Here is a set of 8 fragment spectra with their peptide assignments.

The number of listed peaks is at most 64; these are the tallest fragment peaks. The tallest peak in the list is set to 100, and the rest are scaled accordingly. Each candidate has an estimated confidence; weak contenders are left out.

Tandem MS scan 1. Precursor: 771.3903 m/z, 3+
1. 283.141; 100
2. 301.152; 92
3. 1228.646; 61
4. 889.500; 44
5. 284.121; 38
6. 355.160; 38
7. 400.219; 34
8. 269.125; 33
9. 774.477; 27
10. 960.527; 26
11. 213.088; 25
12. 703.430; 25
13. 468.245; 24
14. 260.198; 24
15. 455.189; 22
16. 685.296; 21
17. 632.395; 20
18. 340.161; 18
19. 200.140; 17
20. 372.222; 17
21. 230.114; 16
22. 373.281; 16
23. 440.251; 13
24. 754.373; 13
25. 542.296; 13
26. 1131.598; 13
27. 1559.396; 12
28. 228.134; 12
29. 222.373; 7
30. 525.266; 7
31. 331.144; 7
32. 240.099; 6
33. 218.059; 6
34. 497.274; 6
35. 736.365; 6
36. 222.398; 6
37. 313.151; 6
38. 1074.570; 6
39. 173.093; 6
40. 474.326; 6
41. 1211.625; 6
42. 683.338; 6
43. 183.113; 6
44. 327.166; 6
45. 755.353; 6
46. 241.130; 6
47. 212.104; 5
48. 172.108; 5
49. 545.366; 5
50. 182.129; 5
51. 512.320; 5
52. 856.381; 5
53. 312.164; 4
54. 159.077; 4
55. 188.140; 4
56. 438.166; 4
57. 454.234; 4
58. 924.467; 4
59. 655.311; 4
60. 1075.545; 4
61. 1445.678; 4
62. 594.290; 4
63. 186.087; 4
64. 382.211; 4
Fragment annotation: {"b3-H2O": 283.141, "b3": 301.152, "y13": 1228.646, "y9": 889.500, "b3-NH3": 284.121, "internal PDAA": 355.160, "b4": 400.219, "internal PGN": 269.125, "y8": 774.477, "y10": 960.527, "internal PD": 213.088, "y7": 703.430, "internal PDAAL": 468.245, "y2": 260.198, "internal PGNAD": 455.189, "y6": 632.395, "internal PGNA": 340.161, "internal QV-CO": 200.140, "a4": 372.222, "internal TQ": 230.114, "y3": 373.281, "b8": 754.373, "y12": 1131.598, "internal QV": 228.134, "internal PDAALG": 525.266, "internal LGC(+57.02)": 331.144, "internal GC(+57.02)": 218.059, "b5": 497.274, "b8-H2O": 736.365, "y11": 1074.570, "b2": 173.093, "y4": 474.326, "y13-NH3": 1211.625, "b7": 683.338, "internal TQ-H2O": 212.104, "y5": 545.366, "internal AS": 159.077, "b10": 924.467, "y15": 1445.678, "b6-H2O": 594.290, "internal NA": 186.087, "b4-H2O": 382.211}
Potential peptides:
1. ATQVPDAALGC(+57.02)PGNADAASATLIK 99%
Monoisotopic mass: 2311.1478 Da
Explained intensity: 85%
Bond coverage: 20 of 23
From protein: Uncharacterized protein (SMACR_04420, A0A8S8ZRA8)
Residues: 215-238
Neutral mass: 2311.149 Da

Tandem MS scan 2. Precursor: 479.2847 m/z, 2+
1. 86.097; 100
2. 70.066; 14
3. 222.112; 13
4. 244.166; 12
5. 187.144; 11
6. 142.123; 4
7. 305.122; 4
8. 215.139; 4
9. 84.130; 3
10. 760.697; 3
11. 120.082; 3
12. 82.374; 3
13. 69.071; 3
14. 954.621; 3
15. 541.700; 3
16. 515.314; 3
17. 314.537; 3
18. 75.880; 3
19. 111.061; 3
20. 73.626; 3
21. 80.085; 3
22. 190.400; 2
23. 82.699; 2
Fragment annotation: {"immonium L/I": 86.097, "immonium P": 70.066, "y2": 244.166, "a2": 187.144, "b2": 215.139, "y5": 515.314}
Potential peptides:
1. ITDIVTAPK 90%
Monoisotopic mass: 956.5542 Da
Explained intensity: 70%
Bond coverage: 3 of 8
From protein: Uncharacterized protein (SMACR_00635, A0A8S8ZY14)
Residues: 231-239
Neutral mass: 956.555 Da

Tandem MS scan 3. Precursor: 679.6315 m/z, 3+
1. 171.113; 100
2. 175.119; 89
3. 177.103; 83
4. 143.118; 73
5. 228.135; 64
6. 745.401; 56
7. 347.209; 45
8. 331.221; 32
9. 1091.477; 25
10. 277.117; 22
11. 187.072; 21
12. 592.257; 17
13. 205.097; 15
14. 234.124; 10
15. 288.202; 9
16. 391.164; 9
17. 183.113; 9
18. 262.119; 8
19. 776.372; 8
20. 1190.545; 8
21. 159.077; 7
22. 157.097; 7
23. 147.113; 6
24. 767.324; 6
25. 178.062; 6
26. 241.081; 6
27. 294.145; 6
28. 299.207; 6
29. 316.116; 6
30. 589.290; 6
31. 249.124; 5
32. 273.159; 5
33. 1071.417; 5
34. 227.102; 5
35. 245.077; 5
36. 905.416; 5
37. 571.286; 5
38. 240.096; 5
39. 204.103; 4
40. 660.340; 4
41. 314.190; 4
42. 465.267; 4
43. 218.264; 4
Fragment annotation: {"b2": 171.113, "y1": 175.119, "internal GF-CO": 177.103, "a2": 143.118, "b3": 228.135, "y6": 745.401, "y2": 331.221, "internal FE": 277.117, "internal EG": 187.072, "internal GF": 205.097, "internal GGFE": 391.164, "internal GGF": 262.119, "internal EG-CO": 159.077, "y13++": 767.324, "internal EGE": 316.116, "internal FE-CO": 249.124, "internal DE": 245.077}
Potential peptides:
1. LGGFEGEENDEDGEVERR 90%
Monoisotopic mass: 2035.8719 Da
Explained intensity: 73%
Bond coverage: 6 of 17
From protein: Serine/threonine-protein phosphatase 2A activator (SMACR_03446, A0A8S8ZVF7)
Residues: 311-328
Neutral mass: 2035.873 Da

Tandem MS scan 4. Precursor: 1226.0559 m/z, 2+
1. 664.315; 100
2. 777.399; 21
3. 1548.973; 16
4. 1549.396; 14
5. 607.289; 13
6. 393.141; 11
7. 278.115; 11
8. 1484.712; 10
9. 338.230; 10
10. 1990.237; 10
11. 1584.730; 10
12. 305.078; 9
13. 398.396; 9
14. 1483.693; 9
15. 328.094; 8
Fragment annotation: {"y6": 664.315, "y7": 777.399, "y5": 607.289, "b3": 393.141, "b2": 278.115, "y14": 1584.730, "y13": 1483.693}
Potential peptides:
1. YNDELTMTFMSNNLIGGFNNR 90%
Monoisotopic mass: 2450.0995 Da
Explained intensity: 67%
Bond coverage: 7 of 20
From protein: Uncharacterized protein (SMACR_02671, A0A8S9A356)
Residues: 294-314
Neutral mass: 2450.097 Da

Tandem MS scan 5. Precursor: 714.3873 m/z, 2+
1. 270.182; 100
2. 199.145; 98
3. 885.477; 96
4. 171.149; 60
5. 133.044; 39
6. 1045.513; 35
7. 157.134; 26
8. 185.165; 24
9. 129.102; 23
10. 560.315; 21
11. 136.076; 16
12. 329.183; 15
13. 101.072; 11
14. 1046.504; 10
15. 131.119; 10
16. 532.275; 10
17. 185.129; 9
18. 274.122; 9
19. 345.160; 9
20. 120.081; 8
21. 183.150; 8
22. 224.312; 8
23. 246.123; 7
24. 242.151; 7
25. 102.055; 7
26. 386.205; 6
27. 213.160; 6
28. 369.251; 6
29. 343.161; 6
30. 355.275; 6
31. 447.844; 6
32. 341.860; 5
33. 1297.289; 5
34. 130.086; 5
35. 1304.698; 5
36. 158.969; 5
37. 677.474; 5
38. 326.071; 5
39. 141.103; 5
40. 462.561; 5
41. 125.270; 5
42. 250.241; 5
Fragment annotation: {"b3": 270.182, "b2": 199.145, "y8": 885.477, "a2": 171.149, "immonium C(cam)": 133.044, "y9": 1045.513, "internal AI-CO": 157.134, "y5": 560.315, "internal VQT": 329.183, "immonium Q": 101.072, "internal AI": 185.129, "internal IC(+57.02)": 274.122, "internal AIC(+57.02)": 345.160, "y7-NH3++": 386.205, "internal DVQ": 343.161}
Potential peptides:
1. VVAIC(+57.02)PIDVQTGR 90%
Monoisotopic mass: 1426.7602 Da
Explained intensity: 71%
Bond coverage: 5 of 12
From protein: Lethal giant larvae (Lgl)-like C-terminal domain-containing protein (SMACR_08603, A0A8S8ZWF4)
Residues: 703-715
Neutral mass: 1426.760 Da

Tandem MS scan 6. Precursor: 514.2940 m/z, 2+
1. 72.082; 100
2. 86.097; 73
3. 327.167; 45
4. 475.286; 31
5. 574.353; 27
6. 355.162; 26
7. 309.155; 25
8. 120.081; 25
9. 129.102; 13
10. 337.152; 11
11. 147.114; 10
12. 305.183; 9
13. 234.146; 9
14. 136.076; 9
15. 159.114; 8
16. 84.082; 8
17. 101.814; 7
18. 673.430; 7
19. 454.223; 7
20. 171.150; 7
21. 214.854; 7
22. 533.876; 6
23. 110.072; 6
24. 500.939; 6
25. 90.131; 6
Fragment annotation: {"immonium V": 72.082, "immonium L/I": 86.097, "a4": 327.167, "y5": 475.286, "y6": 574.353, "b4": 355.162, "y1-H2O": 129.102, "b4-H2O": 337.152, "y1": 147.114, "y3": 305.183, "y2": 234.146, "immonium K-NH3": 84.082, "y7": 673.430, "b5": 454.223}
Potential peptides:
1. (-17.03)-QGSVVVGIASK 99%
Monoisotopic mass: 1026.5710 Da
Explained intensity: 77%
Bond coverage: 6 of 10
From protein: Proteasome subunit alpha type (SMACR_06621, A0A8S8ZIE7)
Residues: 31-41
Neutral mass: 1026.573 Da

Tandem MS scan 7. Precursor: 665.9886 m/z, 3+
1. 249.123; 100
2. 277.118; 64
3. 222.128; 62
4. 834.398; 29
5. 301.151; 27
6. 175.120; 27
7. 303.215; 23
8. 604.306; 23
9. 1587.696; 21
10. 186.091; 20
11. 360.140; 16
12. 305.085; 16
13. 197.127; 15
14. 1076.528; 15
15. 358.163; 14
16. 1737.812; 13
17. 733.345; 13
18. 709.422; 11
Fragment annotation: {"a2": 249.123, "b2": 277.118, "y7": 834.398, "internal NSV": 301.151, "y1": 175.120, "y2": 303.215, "y5": 604.306, "internal TEE": 360.140, "y9": 1076.528, "y6": 733.345}
Potential peptides:
1. FENSVITEEITEGDEKR 90%
Monoisotopic mass: 1994.9433 Da
Explained intensity: 66%
Bond coverage: 7 of 16
From protein: Biotin carboxylase (SMACR_09567, A0A8S8ZG96)
Residues: 1694-1710
Neutral mass: 1994.944 Da

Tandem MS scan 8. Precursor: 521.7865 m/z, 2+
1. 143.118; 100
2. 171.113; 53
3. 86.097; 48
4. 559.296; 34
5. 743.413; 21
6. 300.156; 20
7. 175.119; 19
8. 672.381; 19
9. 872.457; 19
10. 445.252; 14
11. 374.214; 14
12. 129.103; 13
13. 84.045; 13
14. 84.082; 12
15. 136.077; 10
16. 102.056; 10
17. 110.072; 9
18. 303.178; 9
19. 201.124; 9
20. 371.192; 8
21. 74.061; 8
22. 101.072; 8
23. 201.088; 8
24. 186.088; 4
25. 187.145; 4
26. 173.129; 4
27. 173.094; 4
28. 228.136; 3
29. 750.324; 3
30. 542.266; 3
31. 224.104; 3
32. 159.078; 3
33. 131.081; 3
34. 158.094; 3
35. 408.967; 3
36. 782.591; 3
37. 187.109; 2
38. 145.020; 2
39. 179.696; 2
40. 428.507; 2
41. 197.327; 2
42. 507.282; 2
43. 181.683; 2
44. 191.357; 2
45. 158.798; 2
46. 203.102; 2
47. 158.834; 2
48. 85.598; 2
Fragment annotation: {"a2": 143.118, "b2": 171.113, "immonium L/I": 86.097, "y6": 559.296, "y8": 743.413, "b3": 300.156, "y1": 175.119, "y7": 672.381, "y9": 872.457, "y5": 445.252, "y4": 374.214, "immonium E-H2O": 84.045, "immonium E": 102.056, "y3": 303.178, "b4": 371.192, "internal EA": 201.088, "internal NA": 186.088, "internal EA-CO": 173.094, "internal IN": 228.136, "y6-NH3": 542.266, "y1-NH3": 158.094}
Potential peptides:
1. AVEAINAAAGR 99%
Monoisotopic mass: 1041.5567 Da
Explained intensity: 78%
Bond coverage: 8 of 10
From protein: Diphosphomevalonate decarboxylase (SMACR_03607, A0A8S8ZZ78)
Residues: 288-298
Neutral mass: 1041.558 Da

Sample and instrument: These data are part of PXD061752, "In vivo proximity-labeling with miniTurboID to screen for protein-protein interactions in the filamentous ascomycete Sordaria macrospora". Sample: Sordaria macrospora. The protease here was trypsin. Instrument used: Q Exactive HF. Note that fragments of known charge are reported as if singly charged.